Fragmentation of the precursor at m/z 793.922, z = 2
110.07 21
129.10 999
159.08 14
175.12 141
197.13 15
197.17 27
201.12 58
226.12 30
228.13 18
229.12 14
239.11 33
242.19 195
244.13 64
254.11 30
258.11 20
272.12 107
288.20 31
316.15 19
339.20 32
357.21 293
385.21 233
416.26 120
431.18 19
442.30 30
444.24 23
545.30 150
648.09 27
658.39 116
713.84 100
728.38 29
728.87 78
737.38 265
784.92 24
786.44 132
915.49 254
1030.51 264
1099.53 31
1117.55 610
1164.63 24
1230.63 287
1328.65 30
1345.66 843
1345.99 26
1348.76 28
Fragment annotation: y1 at 175.12 | int LS at 201.12 | int DL at 229.12 | b2 at 242.19 | int KD at 244.13 | int EQ at 258.11 | y2 at 288.20 | int DLS at 316.15 | b3-H2O at 339.20 | b3 at 357.21 | y6-NH3^2 at 385.21 | y3 at 416.26 | int DLSD at 431.18 | int KDLS at 444.24 | y4 at 545.30 | y5 at 658.39 | y12-H2O^2 at 728.38 | y12-NH3^2 at 728.87 | y12^2 at 737.38 | parent-H2O^2 at 784.92 | y6 at 786.44 | y7 at 915.49 | y8 at 1030.51 | y9-H2O at 1099.53 | y9 at 1117.55 | y10 at 1230.63 | y11 at 1345.66
Top hit: IKDLSDEQIEQLR
Estimated confidence: almost certain, 99%
Modified residues: none | Molecular formula: C67H115N19O25 | Calculated monoisotopic mass: 1585.8312 Da | Bonds covered: 12 of 12 | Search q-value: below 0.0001 | Measured neutral mass: 1585.829 Da | Stretches of unproven order: none

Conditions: Digestion protease: trypsin. The mass spectrometer used for acquisition was Q Exactive.